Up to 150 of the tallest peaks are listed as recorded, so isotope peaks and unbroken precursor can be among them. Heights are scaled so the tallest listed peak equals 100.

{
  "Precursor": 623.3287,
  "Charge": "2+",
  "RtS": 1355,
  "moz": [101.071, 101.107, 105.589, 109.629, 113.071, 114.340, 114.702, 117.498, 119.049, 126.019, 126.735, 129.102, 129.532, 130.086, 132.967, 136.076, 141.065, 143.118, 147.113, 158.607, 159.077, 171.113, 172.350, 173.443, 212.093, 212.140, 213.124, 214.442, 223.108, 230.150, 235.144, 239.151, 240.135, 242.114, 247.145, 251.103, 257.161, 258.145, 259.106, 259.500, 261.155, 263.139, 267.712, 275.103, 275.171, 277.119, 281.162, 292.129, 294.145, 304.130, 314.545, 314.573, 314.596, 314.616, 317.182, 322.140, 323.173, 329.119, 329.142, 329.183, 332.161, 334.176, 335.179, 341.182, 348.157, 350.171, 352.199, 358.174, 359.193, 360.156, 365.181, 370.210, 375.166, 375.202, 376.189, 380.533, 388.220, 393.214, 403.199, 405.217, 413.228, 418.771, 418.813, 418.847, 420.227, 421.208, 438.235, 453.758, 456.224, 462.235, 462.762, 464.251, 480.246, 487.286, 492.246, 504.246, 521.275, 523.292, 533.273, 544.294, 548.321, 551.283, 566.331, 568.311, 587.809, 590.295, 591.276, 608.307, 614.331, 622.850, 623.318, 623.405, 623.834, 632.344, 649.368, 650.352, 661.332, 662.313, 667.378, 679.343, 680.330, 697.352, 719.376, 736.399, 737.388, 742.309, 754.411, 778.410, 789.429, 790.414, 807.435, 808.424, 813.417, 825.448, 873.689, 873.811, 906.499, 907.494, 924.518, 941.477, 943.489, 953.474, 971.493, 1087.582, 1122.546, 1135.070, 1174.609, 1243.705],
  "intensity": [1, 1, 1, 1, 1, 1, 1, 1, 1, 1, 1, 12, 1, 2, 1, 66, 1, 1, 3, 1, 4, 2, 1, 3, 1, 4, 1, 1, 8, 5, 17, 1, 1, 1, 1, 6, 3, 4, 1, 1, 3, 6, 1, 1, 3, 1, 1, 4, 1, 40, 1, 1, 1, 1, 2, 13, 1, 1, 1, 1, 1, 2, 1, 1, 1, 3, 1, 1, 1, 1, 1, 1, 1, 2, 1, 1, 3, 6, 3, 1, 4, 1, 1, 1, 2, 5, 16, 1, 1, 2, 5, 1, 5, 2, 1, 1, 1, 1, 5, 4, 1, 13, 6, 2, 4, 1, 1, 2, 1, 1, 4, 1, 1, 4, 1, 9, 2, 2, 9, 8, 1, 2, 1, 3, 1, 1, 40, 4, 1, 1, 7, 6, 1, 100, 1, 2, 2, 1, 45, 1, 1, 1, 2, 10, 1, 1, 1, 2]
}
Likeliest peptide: ASYVASTKYQK
Est. probability: 0.99
Next best: none found
PTMs: none
Monoisotopic mass: 1244.6401 Da
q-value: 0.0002
Precursor neutral mass: 1244.643 Da
Annotated peaks:
y1	147.113
y2	275.171
y3	438.235
y4	566.331
y5	667.378
y6	754.411
y7	825.448
y7^2	413.228
y8	924.518
y8^2	462.762
y9	1087.582
y9^2	544.294
y10	1174.609
y10^2	587.809
b2	159.077
b3	322.140
b4	421.208
b5	492.246
b7	680.330
b8	808.424
b9	971.493
y1-18	129.102
y1-17	130.086
y2-18	257.161
y2-17	258.145
y3-18	420.227
y4-18	548.321
y5-18	649.368
y5-17	650.352
y6-18	736.399
y6-17	737.388
y7-18	807.435
y8-18	906.499
y8-18^2	453.758
b2-18	141.065
b3-18	304.130
b4-18	403.199
b7-18	662.313
b8-18	790.414
b9-18	953.474
a3	294.145
a4	393.214
a5	464.251
a9	943.489
int. VA-28	143.118
int. VA	171.113
int. TK-18	212.140
int. SY-28	223.108
int. TK	230.150
int. YV-28	235.144
int. SY	251.103
int. YV	263.139
int. YQ	292.129
int. STK	317.182
int. SYV-18	332.161
int. YVA	334.176
int. SYV	350.171
int. VAST	359.193
int. ASTK	388.220
int. STKY	480.246
int. TKYQ	521.275
imm Q	101.071
imm K	101.107
imm Y	136.076
int. YVA isotope	335.179

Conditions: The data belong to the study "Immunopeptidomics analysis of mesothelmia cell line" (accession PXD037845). The sample is from Homo sapiens. Enzyme: none (no digestion step). MS used: Orbitrap Fusion.